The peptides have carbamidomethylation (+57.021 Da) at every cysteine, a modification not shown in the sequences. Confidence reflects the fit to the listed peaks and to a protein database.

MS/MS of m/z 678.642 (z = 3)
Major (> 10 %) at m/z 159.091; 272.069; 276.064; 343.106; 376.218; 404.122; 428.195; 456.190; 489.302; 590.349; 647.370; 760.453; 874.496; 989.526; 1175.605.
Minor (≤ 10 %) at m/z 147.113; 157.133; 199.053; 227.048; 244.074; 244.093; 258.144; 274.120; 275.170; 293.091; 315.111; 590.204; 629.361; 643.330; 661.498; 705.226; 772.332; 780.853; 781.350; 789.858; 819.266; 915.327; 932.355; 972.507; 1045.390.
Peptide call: CQ[-17.0265]AICDQWDNLGTLTQK (prob. 75%)
Precursor neutral mass: 2032.904 Da
Fragment annotation: y1 at 147.113 | y2 at 275.170 | y3 at 376.218 | y4 at 489.302 | y5 at 590.349 | y6 at 647.370 | y7 at 760.453 | y8 at 874.496 | y9 at 989.526 | y10 at 1175.605 | y13++ at 789.858 | b2 at 272.069 | b3 at 343.106 | b4 at 456.190 | b8 at 1045.390 | y2-NH3 at 258.144 | y6-H2O at 629.361 | y11-H2O++ at 643.330 | y13-H2O++ at 780.853 | y13-NH3++ at 781.350 | a2 at 244.074 | a3 at 315.111 | a4 at 428.195 | internal-DQ at 244.093 | internal-IC at 274.120 | internal-CD at 276.064 | internal-CDQ at 404.122 | internal-CDQW at 590.204 | immonium W at 159.091

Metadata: This sample is of Mus musculus origin. Sample conditions: extract: anion exchange (Resource Q) protein complex fraction, SDS-PAGE lane in-gel digest. Protease: trypsin. Fragmentation by HCD; spectra measured on Q Exactive.